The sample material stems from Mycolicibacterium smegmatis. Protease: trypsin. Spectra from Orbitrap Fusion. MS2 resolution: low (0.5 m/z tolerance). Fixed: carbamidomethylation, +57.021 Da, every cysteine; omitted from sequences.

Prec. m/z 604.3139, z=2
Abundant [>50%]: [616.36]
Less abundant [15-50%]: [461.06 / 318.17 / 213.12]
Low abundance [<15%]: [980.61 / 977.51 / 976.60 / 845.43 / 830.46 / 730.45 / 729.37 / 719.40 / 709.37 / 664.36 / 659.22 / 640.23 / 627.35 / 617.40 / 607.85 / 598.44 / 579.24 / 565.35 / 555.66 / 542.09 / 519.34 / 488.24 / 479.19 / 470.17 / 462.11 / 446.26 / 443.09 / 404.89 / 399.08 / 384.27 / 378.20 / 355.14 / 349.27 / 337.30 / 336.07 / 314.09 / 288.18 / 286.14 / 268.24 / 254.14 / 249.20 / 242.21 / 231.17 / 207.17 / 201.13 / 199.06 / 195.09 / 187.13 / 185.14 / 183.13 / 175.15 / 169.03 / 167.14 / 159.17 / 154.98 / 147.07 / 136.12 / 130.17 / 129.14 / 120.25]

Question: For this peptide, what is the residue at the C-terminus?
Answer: Lysine (K)

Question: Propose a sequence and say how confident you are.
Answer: (+42.01)-TSFTIPGLSDK
Probability: 0.99

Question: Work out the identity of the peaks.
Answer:
- 120.25: imm. F
- 129.14: y1-H2O
- 147.07: y1
- 213.12: b2-H2O
- 231.17: b2
- 349.27: y3
- 378.20: b3
- 479.19: b4
- 519.34: y5
- 616.36: y6
- 617.40: y6 13C
- 729.37: y7
- 730.45: y7 13C
- 830.46: y8
- 977.51: y9

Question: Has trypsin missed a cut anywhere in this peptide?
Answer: None.

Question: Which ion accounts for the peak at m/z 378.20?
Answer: Peak m/z 378.20 -> b3: the first 3 residues (TSF), charge 1+.